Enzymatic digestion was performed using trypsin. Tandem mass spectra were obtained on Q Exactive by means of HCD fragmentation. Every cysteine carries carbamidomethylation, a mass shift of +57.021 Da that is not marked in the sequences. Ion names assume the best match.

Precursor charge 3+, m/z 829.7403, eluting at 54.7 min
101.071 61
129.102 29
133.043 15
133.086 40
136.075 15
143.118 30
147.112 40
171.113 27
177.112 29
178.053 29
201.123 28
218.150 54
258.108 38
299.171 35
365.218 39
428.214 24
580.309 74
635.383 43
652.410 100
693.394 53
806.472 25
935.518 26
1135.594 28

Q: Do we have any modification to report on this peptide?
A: The answer is no.

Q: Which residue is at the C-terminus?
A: Lysine, symbol K.

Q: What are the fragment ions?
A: {"y1": 147.112, "y2": 218.150, "y3": 365.218, "y5": 580.309, "y6": 693.394, "y7": 806.472, "y8": 935.518, "y10": 1135.594, "b2": 171.113, "b3": 299.171, "b4": 428.214, "y1-H2O": 129.102, "y2-NH3": 201.123, "a2": 143.118, "int QE": 258.108, "immonium Q": 101.071, "immonium C(cam)": 133.043, "immonium Y": 136.075}

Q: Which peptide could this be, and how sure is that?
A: VAQEYSTCIQTAAEELISQFAK, 0.99